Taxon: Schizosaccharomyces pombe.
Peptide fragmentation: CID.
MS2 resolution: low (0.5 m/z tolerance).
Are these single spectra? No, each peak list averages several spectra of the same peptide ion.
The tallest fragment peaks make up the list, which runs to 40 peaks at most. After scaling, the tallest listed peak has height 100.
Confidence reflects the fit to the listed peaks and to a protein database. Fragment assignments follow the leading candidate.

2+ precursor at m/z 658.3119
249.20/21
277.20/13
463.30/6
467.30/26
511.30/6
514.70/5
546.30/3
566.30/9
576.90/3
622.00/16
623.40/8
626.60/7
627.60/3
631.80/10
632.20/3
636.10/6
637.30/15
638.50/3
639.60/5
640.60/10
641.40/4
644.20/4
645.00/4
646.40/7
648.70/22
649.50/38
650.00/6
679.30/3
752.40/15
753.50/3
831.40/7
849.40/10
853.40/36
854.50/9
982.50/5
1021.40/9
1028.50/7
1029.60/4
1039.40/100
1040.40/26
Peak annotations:
467.30,y3 +YER
566.30,y4 +V
637.30,y5 +A
752.40,y6 +D
853.40,y7 +T
982.50,y8 +E
1039.40,y9 +G
576.90,y10²⁺ +L
277.20,b2 +YL
463.30,b4 +GE
679.30,b6 +TD
849.40,b8 +AV
1021.40,y9-H2O
511.30,y9-H2O²⁺
546.30,b5-H2O
831.40,b8-H2O
249.20,a2
649.50,p-H2O²⁺
753.50,y6 iso1
854.50,y7 iso1
1040.40,y9 iso1
Possible sequences:
1. YLGETDAVYER, confident, 99%
Chemical formula: C58H86N14O21
Calculated monoisotopic mass: 1314.6092 Da
Protein match: Signal recognition particle subunit srp72 (srp72, O59787)
Organism: Schizosaccharomyces pombe